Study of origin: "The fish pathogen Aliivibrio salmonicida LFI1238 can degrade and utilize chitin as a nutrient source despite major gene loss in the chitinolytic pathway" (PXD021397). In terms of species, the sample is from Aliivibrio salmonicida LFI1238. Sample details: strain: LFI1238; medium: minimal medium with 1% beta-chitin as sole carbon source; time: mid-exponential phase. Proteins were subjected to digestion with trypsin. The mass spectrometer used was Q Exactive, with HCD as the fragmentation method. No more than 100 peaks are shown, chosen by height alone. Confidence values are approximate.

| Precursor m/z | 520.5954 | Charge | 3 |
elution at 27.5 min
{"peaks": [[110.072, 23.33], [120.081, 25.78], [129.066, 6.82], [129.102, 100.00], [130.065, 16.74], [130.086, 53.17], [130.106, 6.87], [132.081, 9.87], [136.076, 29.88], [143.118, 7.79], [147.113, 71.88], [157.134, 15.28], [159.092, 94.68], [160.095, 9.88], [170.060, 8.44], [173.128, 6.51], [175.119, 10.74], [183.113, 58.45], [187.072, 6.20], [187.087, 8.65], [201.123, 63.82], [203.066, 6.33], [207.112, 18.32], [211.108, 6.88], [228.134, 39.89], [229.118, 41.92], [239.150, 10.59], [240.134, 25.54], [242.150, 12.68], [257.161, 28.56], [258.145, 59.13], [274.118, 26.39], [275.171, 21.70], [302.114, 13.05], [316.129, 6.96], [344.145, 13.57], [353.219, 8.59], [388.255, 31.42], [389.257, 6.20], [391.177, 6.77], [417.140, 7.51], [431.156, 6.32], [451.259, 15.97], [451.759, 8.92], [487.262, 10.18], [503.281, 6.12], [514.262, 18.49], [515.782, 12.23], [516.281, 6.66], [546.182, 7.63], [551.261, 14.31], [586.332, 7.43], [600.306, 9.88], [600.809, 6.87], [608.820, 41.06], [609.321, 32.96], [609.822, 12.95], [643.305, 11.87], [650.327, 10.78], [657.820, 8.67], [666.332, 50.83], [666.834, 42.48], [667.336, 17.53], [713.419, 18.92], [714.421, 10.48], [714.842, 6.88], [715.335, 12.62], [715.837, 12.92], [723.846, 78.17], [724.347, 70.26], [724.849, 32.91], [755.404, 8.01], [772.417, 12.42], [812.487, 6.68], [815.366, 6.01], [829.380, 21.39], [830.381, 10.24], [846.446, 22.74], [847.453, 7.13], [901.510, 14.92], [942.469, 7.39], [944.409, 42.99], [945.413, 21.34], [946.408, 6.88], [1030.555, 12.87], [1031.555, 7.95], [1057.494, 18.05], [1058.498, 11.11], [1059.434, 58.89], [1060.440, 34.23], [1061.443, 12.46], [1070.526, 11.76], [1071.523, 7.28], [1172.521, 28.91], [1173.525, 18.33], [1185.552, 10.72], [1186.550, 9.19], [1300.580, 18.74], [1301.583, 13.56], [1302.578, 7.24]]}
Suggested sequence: LDDWELREDIQK (99%)
PTMs: none
Calculated mass: 1558.7627 Da
Cleavages seen: 9 of 11
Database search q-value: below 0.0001
From protein: Enoyl-[acyl-carrier-protein] reductase [NADH] (fabV, B6EHQ2)
Location: 334-345
Measured neutral mass: 1558.764 Da
Ions assigned:
* 129.102 = y1-H2O
* 130.086 = y1-NH3
* 130.106 = y1-H2O isotope
* 147.113 = y1
* 159.092 = Imm-W
* 160.095 = Imm-W isotope
* 201.123 = a2
* 211.108 = b2-H2O
* 229.118 = b2
* 242.150 = int. IQ
* 257.161 = y2-H2O
* 258.145 = y2-NH3
* 274.118 = int. DW-CO
* 275.171 = y2
* 302.114 = int. DW
* 316.129 = int. WE
* 344.145 = b3
* 388.255 = y3
* 389.257 = y3 isotope
* 417.140 = int. DDW
* 431.156 = int. DWE
* 451.259 = y7 2+
* 451.759 = y7 2+ isotope
* 503.281 = y4
* 514.262 = int. LRED
* 515.782 = y8 2+
* 516.281 = y8 2+ isotope
* 546.182 = int. DDWE
* 600.306 = y9-NH3 2+
* 600.809 = y9-NH3 2+ isotope
* 608.820 = y9 2+
* 609.321 = y9 2+ isotope
* 609.822 = y9 2+ 2nd isotope
* 643.305 = b10 2+
* 657.820 = y10-NH3 2+
* 666.332 = y10 2+
* 666.834 = y10 2+ isotope
* 667.336 = y10 2+ 2nd isotope
* 714.842 = y11-H2O 2+
* 715.335 = y11-NH3 2+
* 715.837 = y11-NH3 2+ isotope
* 723.846 = y11 2+
* 724.347 = y11 2+ isotope
* 724.849 = y11 2+ 2nd isotope
* 901.510 = y7
* 1030.555 = y8
* 1031.555 = y8 isotope
* 1057.494 = b8
* 1058.498 = b8 isotope
* 1172.521 = b9
* 1173.525 = b9 isotope